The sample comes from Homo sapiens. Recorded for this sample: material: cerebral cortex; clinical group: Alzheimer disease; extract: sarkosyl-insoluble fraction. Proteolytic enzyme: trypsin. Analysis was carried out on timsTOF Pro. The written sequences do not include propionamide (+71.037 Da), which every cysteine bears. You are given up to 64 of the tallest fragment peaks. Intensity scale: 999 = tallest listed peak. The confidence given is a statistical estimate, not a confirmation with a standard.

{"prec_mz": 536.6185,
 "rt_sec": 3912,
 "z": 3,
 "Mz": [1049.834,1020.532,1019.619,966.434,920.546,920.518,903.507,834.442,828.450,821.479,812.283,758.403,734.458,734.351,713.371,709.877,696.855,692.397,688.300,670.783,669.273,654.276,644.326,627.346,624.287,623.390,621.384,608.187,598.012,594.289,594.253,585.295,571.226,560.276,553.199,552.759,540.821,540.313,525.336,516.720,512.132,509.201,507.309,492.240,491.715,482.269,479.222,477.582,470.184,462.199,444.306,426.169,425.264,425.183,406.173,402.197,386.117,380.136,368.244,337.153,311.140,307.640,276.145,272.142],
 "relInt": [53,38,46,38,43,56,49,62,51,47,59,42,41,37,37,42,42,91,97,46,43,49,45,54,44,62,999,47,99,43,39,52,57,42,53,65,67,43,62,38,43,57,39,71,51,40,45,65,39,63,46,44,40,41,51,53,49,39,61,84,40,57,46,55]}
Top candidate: EPQSM[Oxidation]VWLPVLHR
Probability: 0.99
Could also be: none
Molecular formula: C73H114N20O19S | Calculated mass: 1606.8290 Da | Bond coverage: 5 of 12 | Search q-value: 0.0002 | Precursor neutral mass: 1606.834 Da | Order taken from the database: E1-Q3, S4-M5, W7-L8, P9-V10, L11-R13
Interpreted peaks: 621.384: y5 | 688.300: b6 | 337.153: b3-H2O | 571.226: b5-H2O | 627.346: y10(2+) | 1019.619: y8 | 920.546: y7 | 425.264: y3 | 507.309: y4-NH3